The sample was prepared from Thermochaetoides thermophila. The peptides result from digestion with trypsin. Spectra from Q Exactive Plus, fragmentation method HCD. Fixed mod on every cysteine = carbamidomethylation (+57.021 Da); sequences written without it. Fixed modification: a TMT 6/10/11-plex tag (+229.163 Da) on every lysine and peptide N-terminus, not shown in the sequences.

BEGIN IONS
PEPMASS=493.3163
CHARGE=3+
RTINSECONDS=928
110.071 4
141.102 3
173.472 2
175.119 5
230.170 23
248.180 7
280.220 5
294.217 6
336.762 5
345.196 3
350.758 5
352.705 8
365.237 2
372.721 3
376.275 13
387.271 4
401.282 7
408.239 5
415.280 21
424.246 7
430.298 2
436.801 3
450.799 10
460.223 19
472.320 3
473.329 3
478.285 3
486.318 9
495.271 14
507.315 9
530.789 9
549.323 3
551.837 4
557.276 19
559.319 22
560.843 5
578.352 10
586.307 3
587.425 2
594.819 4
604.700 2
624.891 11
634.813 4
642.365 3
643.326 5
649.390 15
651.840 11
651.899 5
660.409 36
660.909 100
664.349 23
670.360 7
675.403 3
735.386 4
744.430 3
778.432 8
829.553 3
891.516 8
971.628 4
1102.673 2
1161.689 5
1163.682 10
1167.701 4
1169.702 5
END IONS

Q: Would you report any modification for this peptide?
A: No modification to report.

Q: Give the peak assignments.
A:
m/z 376.28: y1 +K
m/z 507.32: y2 +M
m/z 578.35: y3 +A
m/z 649.39: y4 +A
m/z 778.43: y5 +E
m/z 891.52: y6 +L
m/z 587.43: b1 +K
m/z 294.22: b1++
m/z 350.76: b2++ +L
m/z 829.55: b3 +E
m/z 415.28: b3++
m/z 450.80: b4++ +A
m/z 971.63: b5 +A
m/z 486.32: b5++
m/z 1102.67: b6 +M
m/z 551.84: b6++
m/z 230.17: tag ion

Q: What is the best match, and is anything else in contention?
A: KLEAAMK (99%)

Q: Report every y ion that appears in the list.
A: y1, y2, y3, y4, y5 and y6.

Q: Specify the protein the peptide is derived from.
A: Ubiquitin-like domain-containing protein (CTHT_0066710, G0SGL0, Chaetomium thermophilum), residues 489 to 495.

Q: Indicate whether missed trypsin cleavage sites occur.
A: Cleavage was missed after K1, for a total of 1.

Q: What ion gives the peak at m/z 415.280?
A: The annotation at m/z 415.280 is b3++, which stands for the first 3 residues (KLE), charge 2+.